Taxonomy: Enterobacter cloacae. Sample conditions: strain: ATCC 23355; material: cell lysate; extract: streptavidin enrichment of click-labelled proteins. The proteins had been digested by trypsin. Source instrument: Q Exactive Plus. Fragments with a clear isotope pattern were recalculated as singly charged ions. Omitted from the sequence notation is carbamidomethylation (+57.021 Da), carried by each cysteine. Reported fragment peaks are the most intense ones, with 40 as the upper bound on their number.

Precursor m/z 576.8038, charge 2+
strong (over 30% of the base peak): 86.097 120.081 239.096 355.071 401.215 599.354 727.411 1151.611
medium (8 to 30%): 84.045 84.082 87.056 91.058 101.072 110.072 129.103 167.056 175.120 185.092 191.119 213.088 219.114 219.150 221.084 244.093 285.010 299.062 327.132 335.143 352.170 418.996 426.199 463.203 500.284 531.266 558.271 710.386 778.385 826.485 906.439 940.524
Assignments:
175.120  y1
401.215  y3
500.284  y4
599.354  y5
727.411  y6
826.485  y7
940.524  y8
213.088  b2
327.132  b3
426.199  b4
710.386  y6-NH3
185.092  a2
84.045  Imm-E-H2O
87.056  Imm-N
101.072  Imm-Q
Likeliest peptide: DPNVQVVPER
Confidence: high
Other possibilities: none found
Modifications: none; Theoretical neutral mass: 1151.5935 Da; Share of listed intensity explained: 37%; Backbone bonds with an ion: 7 of 9; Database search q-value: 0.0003; Order taken from the database: D1-P2, P8-E9